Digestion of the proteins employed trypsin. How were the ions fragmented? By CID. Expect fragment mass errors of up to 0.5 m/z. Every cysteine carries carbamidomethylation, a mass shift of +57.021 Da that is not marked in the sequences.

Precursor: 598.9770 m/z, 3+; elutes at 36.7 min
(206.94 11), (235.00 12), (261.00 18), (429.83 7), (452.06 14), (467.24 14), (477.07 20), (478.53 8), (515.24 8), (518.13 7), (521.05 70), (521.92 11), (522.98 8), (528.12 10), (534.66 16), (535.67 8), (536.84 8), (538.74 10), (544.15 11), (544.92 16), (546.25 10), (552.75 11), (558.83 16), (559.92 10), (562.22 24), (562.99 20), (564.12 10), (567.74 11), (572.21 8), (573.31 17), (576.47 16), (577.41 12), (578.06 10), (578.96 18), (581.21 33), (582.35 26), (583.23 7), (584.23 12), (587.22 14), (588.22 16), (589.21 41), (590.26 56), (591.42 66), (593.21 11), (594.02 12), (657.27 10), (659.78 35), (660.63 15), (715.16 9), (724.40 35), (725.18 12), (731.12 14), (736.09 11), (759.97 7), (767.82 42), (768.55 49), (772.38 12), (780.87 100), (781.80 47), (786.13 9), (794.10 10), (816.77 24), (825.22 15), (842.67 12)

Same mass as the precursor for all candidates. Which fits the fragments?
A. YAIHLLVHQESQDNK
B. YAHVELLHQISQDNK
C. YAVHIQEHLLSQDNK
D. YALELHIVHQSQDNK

D, YALELHIVHQSQDNK. Matched fragment ions of the b and y series: 9 for A, 8 for B, 10 for C and 14 for D.

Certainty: 99%
Labelled peaks: 780.87 (y13^2) | 521.05 (y13^3) | 591.42 (y5) | 590.26 (b5) | 767.82 (b13^2) | 659.78 (y11^2) | 724.40 (y12^2) | 477.07 (b4) | 261.00 (y2) | 534.66 (y9^2) | 235.00 (b2) | 206.94 (a2) | 593.21 (prec-H2O^3) | 572.21 (b5-H2O) | 478.53 (y8^2)